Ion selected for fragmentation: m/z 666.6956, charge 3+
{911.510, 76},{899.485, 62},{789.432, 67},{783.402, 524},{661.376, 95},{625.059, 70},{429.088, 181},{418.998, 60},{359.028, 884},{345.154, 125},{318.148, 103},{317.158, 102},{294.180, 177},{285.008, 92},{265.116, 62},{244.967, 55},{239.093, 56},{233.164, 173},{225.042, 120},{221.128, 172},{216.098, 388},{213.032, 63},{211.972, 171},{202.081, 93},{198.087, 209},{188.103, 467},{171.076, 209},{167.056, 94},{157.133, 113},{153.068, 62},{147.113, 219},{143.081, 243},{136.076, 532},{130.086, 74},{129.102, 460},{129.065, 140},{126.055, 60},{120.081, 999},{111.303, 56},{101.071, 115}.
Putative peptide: NTFINSPSLLKPTYQFK (prob. 90%)
Mods: none | Monoisotopic mass: 1997.0622 Da | Error: +1.4 ppm | Share of listed intensity explained: 57% | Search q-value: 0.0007 | From protein: Methylenetetrahydrofolate--tRNA-(uracil-5-)-methyltransferase TrmFO (trmFO, P39815) | Position in protein: 313-329 | Observed mass: 1997.065 Da
Matched peaks: 101.071 Imm-Q | 120.081 Imm-F | 129.102 y1-H2O | 130.086 y1-NH3 | 136.076 Imm-Y | 147.113 y1 | 188.103 a2 | 198.087 b2-H2O | 202.081 internal NS | 216.098 b2 | 265.116 internal TY | 294.180 y2 | 345.154 b3-H2O | 661.376 y11²⁺ | 783.402 y6

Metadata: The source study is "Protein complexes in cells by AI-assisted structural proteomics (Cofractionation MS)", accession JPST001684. Sample species: Bacillus subtilis subsp. subtilis str. 168. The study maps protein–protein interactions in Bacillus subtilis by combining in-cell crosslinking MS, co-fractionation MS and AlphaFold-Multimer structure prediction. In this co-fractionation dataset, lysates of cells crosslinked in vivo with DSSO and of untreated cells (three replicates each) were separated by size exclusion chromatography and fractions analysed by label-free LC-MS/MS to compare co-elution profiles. Recorded for this sample: strain: 168. Proteins were proteolysed with trypsin. Instrument for these spectra: Q Exactive.